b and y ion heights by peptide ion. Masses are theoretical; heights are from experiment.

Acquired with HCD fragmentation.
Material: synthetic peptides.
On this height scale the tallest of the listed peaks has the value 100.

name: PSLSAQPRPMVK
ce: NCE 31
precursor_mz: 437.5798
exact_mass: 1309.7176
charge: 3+
x: [147.113, 185.092, 246.181, 298.176, 364.218, 377.222, 385.208, 419.233, 428.247, 456.245, 463.766, 467.759, 474.274, 507.282, 533.279, 563.824, 582.813, 584.304, 607.340, 630.376, 681.357, 727.428, 837.458, 855.487, 926.524, 1013.556, 1065.551]
ab: [48, 42, 11, 6, 5, 1, 5, 12, 9, 4, 16, 3, 11, 61, 15, 41, 3, 4, 74, 3, 4, 100, 3, 20, 20, 43, 3]
assignment: ["y1", "b2", "y2", "b3", "y6^2", "y3", "b4", "b8^2", "y7^2", "b5", "y8^2", "b9^2", "y4", "y9^2", "b10^2", "y10^2", "b11^2", "b6", "y11^2", "y5", "b7", "y6", "b8", "y7", "y8", "y9", "b10"]

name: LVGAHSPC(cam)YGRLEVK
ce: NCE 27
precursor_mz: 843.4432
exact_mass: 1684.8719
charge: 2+
x: [147.113, 213.160, 246.181, 270.181, 478.277, 565.309, 673.338, 708.856, 720.856, 737.367, 770.390, 786.901, 1121.577, 1198.579, 1208.609, 1345.668]
ab: [9, 12, 11, 12, 50, 70, 51, 21, 41, 51, 49, 13, 100, 12, 55, 10]
assignment: ["y1", "b2", "y2", "b3", "b5", "b6", "y11^2", "y12^2", "b13^2", "y13^2", "b14^2", "y14^2", "y9", "b11", "y10", "y11"]

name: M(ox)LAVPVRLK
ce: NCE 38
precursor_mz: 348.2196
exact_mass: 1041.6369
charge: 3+
x: [147.113, 260.197, 261.127, 306.713, 332.164, 416.298, 515.366, 612.419, 711.488, 782.525]
ab: [9, 7, 8, 33, 6, 25, 48, 100, 4, 3]
assignment: ["y1", "y2", "b2", "y5^2", "b3", "y3", "y4", "y5", "y6", "y7"]

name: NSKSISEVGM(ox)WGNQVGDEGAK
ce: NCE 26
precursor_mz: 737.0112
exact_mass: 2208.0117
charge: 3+
x: [147.113, 218.150, 275.171, 404.214, 417.209, 451.733, 519.241, 525.250, 530.293, 576.262, 580.770, 618.290, 654.288, 675.331, 732.333, 746.368, 767.851, 803.389, 845.436, 902.458, 917.432, 974.454, 1004.476, 1049.493, 1160.533]
ab: [18, 7, 14, 28, 9, 11, 10, 12, 10, 98, 34, 8, 15, 59, 12, 31, 11, 28, 23, 27, 43, 100, 10, 42, 55]
assignment: ["y1", "y2", "y3", "y4", "b4", "b9^2", "y5", "b10^2", "b5", "y6", "y11^2", "b11^2", "y12^2", "y7", "y14^2", "b7", "b14^2", "y8", "b8", "b9", "y9", "y10", "y19^2", "b10", "y11"]

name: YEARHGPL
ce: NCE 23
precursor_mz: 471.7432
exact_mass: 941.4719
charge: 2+
x: [132.102, 229.155, 286.176, 293.113, 325.690, 329.159, 357.670, 364.150, 390.212, 406.196, 423.235, 520.251, 579.336, 650.373, 657.310, 714.332, 779.416]
ab: [1, 46, 29, 34, 37, 1, 17, 3, 27, 24, 12, 18, 11, 100, 40, 50, 33]
assignment: ["y1", "y2", "y3", "b2", "y6^2", "b5^2", "b6^2", "b3", "y7^2", "b7^2", "y4", "b4", "y5", "y6", "b5", "b6", "y7"]

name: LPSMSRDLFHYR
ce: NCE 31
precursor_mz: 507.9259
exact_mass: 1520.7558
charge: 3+
x: [175.119, 211.144, 238.124, 338.182, 368.200, 394.192, 475.241, 547.281, 612.801, 622.310, 656.317, 704.843, 735.394, 787.377, 850.421]
ab: [13, 6, 3, 2, 1, 1, 4, 8, 19, 3, 100, 77, 4, 2, 1]
assignment: ["y1", "b2", "y3^2", "y2", "y5^2", "b7^2", "y3", "y8^2", "y9^2", "y4", "y10^2", "y11^2", "y5", "b7", "y6"]

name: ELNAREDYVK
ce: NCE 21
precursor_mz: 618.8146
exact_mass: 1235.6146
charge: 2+
x: [147.113, 243.134, 246.181, 409.245, 414.696, 440.730, 496.228, 497.751, 524.271, 545.762, 554.293, 653.314, 713.358, 828.385, 880.452, 991.448, 994.495, 1090.516]
ab: [93, 5, 19, 87, 2, 2, 15, 12, 15, 8, 44, 6, 11, 83, 2, 48, 11, 100]
assignment: ["y1", "b2", "y2", "y3", "b7^2", "y7^2", "b8^2", "y8^2", "y4", "b9^2", "y9^2", "y5", "b6", "b7", "y7", "b8", "y8", "b9"]

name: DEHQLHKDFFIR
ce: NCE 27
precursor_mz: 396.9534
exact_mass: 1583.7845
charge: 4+
x: [144.605, 175.119, 218.139, 245.077, 255.601, 288.203, 291.674, 296.816, 321.512, 335.158, 359.206, 382.136, 384.181, 401.893, 413.235, 433.204, 435.271, 444.720, 447.579, 481.764, 490.593, 502.233, 510.194, 538.306, 575.767, 582.340, 602.335, 623.278, 649.302, 697.367, 825.462, 962.521, 1003.459]
ab: [1, 28, 6, 6, 1, 100, 2, 1, 2, 3, 1, 7, 4, 1, 11, 1, 39, 5, 44, 18, 4, 10, 7, 3, 7, 14, 3, 3, 2, 16, 5, 1, 1]
assignment: ["y2^2", "y1", "y3^2", "b2", "b4^2", "y2", "y4^2", "b7^3", "y7^3", "b8^3", "y8^3", "b3", "b9^3", "y9^3", "y6^2", "b10^3", "y3", "b7^2", "y10^3", "y7^2", "y11^3", "b8^2", "b4", "y8^2", "b9^2", "y4", "y9^2", "b5", "b10^2", "y5", "y6", "y7", "b8"]

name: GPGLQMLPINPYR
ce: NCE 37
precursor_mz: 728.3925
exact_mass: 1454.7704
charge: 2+
x: [155.081, 175.119, 212.103, 325.187, 338.182, 435.235, 453.246, 549.278, 584.286, 662.362, 697.370, 759.415, 872.499, 1003.539, 1131.598, 1244.682, 1301.703]
ab: [20, 16, 45, 22, 1, 19, 3, 9, 2, 5, 1, 100, 36, 50, 39, 4, 12]
assignment: ["b2", "y1", "b3", "b4", "y2", "y3", "b5", "y4", "b6", "y5", "b7", "y6", "y7", "y8", "y9", "y10", "y11"]

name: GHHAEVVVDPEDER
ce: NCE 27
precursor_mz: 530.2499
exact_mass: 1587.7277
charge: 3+
x: [175.119, 266.617, 304.162, 316.151, 323.146, 365.685, 380.659, 403.184, 415.219, 472.733, 532.226, 548.231, 631.295, 645.284, 730.363, 760.311, 829.432, 859.379, 944.458]
ab: [8, 5, 16, 17, 77, 54, 16, 4, 18, 17, 13, 8, 50, 100, 66, 46, 6, 32, 10]
assignment: ["y1", "b5^2", "y2", "b6^2", "y5^2", "b7^2", "y6^2", "b4", "b8^2", "b9^2", "b5", "y4", "b6", "y5", "b7", "y6", "b8", "y7", "b9"]

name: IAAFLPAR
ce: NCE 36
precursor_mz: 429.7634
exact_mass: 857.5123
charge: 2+
x: [175.119, 185.128, 228.650, 246.156, 256.166, 343.209, 403.234, 456.293, 603.361, 674.398, 745.436]
ab: [37, 65, 2, 2, 13, 63, 2, 39, 45, 100, 75]
assignment: ["y1", "b2", "y4^2", "y2", "b3", "y3", "b4", "y4", "y5", "y6", "y7"]